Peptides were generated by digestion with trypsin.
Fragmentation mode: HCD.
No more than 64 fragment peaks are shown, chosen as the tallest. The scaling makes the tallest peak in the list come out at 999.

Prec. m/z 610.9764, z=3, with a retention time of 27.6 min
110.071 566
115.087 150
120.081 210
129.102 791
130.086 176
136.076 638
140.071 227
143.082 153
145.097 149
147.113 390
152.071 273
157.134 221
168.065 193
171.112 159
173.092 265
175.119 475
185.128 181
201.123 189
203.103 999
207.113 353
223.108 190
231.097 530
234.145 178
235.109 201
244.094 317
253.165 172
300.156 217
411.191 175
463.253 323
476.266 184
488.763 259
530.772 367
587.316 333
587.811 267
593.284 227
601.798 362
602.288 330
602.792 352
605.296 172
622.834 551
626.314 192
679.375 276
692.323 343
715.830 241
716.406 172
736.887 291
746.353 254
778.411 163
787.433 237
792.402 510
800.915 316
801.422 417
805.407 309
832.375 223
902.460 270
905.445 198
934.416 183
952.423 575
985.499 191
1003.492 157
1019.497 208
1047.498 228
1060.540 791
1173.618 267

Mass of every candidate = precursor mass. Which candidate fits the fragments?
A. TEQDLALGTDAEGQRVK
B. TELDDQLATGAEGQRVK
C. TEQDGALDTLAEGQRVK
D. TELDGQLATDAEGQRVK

Option: A; peptide: TEQDLALGTDAEGQRVK.

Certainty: 99%
Ions assigned: y_1-H2O 129.102, y_1-NH3 130.086, y_1 147.113, a_2 203.103, b_2 231.097, internal-DLA 300.156, y_10 2+ 530.772, y_11 2+ 587.316, precursor-NH3 3+ 605.296, y_12 2+ 622.834, y_13 2+ 679.375, y_6 716.406, y_14 2+ 736.887, y_7 787.433, y_15-NH3 2+ 792.402, y_15 2+ 800.915, y_15 2+ isotope 801.422, y_8 902.460, y_9-H2O 985.499, y_10 1060.540, y_11 1173.618